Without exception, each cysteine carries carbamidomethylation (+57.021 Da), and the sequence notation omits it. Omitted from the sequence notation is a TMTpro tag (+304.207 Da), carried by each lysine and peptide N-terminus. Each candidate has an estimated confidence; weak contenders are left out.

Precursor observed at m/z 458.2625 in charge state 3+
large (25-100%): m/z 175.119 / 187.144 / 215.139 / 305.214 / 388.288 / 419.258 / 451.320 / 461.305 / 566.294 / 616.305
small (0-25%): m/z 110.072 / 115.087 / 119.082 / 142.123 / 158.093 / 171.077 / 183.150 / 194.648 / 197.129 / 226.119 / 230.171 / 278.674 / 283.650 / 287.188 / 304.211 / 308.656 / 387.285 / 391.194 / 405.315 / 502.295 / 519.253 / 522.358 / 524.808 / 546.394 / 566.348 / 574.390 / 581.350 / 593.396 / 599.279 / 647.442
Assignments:
ion	m/z
y1 +K	451.320
y2 +A	522.358
y3 +A	593.396
b1 +N	419.258
b2 +M(ox)	566.294
b2-CH4SO	502.295
tag ion	305.214
Proposed peptides:
1. NM(ox)VDAAK - 0.99
Cleavages seen: 5 of 6
Precursor neutral mass: 1371.766 Da

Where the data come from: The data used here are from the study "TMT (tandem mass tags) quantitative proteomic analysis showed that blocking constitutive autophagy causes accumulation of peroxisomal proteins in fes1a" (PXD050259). Organism(s): Arabidopsis thaliana. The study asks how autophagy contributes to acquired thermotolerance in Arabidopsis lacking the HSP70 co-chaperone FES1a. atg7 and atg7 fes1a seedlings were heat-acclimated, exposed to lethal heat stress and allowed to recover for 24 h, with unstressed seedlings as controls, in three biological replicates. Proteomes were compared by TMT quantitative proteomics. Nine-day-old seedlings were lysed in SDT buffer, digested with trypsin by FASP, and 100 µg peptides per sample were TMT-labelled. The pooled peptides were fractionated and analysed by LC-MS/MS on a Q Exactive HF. Experimental condition: material: seedlings; medium: MS solid medium. The peptides come from proteins digested with trypsin. The instrument was Q Exactive HF, and the fragmentation method was HCD.